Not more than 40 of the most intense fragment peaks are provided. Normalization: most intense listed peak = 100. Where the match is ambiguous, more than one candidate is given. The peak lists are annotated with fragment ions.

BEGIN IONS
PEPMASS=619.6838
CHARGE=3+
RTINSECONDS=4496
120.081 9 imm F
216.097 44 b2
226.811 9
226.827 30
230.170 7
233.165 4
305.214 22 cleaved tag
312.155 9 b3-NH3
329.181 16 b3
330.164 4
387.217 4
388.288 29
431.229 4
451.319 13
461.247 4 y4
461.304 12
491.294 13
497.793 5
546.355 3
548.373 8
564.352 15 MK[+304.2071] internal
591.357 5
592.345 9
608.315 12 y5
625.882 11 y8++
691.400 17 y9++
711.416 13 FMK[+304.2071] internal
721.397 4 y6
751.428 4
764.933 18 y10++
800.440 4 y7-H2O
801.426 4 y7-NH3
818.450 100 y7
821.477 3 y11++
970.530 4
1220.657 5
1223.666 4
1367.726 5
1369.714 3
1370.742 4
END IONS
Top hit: TNLFMK[+304.2071]PIFSQAR
How sure: 99%
Modifications: a TMTpro tag on K6
Chemical formula: C79[13C]7H138N20[15N]2O21S
Calculated mass: 1856.0303 Da
Matched intensity: 62%
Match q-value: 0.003
Observed mass: 1856.030 Da

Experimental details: Digestion of the proteins employed trypsin. Acquisition was done on Orbitrap Fusion Lumos.